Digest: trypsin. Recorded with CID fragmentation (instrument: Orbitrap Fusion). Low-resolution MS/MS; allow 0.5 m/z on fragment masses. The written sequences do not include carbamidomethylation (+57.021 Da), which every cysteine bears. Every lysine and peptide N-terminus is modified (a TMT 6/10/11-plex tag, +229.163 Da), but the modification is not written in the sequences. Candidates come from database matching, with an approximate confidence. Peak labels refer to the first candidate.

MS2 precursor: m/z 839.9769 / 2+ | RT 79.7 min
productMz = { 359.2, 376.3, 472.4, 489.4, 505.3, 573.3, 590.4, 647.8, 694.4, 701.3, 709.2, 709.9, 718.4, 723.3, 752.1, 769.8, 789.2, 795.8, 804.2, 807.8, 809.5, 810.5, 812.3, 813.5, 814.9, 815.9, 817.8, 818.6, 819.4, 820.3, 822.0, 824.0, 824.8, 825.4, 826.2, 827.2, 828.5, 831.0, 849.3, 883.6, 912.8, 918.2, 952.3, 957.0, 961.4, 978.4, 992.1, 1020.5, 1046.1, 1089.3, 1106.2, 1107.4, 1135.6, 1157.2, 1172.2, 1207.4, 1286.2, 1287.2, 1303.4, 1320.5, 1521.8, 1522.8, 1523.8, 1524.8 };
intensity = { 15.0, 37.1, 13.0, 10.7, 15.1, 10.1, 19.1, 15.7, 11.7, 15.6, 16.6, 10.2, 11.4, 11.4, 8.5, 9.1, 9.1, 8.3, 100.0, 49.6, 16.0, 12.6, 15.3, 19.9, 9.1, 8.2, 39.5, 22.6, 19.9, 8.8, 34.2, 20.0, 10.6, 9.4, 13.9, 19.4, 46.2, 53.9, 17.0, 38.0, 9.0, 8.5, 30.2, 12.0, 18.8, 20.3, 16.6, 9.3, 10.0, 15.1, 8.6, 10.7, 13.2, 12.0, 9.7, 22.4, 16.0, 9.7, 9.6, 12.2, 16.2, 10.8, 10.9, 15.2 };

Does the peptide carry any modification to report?
None to report.

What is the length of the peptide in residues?
The peptide has 10 residues.

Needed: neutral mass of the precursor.
Neutral mass = 2 × (m/z − 1.00728) = 1677.939 Da.

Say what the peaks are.
831.0 = p-H2O++, 376.3 = y1, 1207.4 = y8, 978.4 = y6, 590.4 = y3, 961.4 = b6, 849.3 = y5, 701.3 = b4, 812.3 = b5-H2O, 1089.3 = b7, 359.2 = b1, 472.4 = b2, 1320.5 = y9, 718.4 = y4, 489.4 = y2, 573.3 = b3, 1303.4 = b9

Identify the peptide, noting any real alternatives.
EITQEMQTLK - 0.99